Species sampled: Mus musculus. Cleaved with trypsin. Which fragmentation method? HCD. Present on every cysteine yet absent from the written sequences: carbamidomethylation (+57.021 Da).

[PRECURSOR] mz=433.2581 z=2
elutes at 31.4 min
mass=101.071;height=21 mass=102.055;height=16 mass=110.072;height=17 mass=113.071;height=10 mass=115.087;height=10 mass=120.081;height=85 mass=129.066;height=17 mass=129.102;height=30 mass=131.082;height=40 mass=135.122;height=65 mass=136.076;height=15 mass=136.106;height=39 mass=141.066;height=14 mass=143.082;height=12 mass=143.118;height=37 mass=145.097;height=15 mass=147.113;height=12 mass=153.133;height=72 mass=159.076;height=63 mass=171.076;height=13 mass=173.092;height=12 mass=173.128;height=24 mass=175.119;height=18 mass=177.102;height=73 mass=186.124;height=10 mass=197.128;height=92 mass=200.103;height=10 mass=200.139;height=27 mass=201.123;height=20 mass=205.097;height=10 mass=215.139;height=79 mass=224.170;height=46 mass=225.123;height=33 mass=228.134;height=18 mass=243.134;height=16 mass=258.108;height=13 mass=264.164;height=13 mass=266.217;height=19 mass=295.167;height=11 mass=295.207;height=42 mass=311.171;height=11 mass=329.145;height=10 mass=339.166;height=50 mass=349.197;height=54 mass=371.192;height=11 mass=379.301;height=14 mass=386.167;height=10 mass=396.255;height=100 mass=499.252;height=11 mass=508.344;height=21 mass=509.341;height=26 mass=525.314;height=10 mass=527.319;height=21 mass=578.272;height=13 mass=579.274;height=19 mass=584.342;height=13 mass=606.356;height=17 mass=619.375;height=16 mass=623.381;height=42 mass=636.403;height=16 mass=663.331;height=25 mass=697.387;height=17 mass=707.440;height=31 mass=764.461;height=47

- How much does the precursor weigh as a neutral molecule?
  Computed: 864.502 Da. Method: (m/z − 1.00728) × 2.

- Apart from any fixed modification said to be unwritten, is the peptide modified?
  Yes, list a heavy SILAC label on K8.

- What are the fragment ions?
  153.133 (y1) | 135.122 (y1-H2O) | 159.076 (b2) | 764.461 (y7) | 131.082 (a2) | 136.106 (y1-NH3) | 707.440 (y6) | 101.071 (imm Q) | 508.344 (y4) | 266.217 (y2) | 102.055 (imm E) | 619.375 (y5-NH3) | 636.403 (y5) | 141.066 (b2-H2O) | 379.301 (y3) | 371.192 (int(QEL)) | 329.145 (int(AQE)) | 386.167 (int(GAQE))

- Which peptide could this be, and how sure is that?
  - TGAQELLK(+6), confident

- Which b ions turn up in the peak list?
  b2.

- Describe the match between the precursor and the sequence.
  Calculation gives m/z 433.2579, hence an error of +0.5 ppm.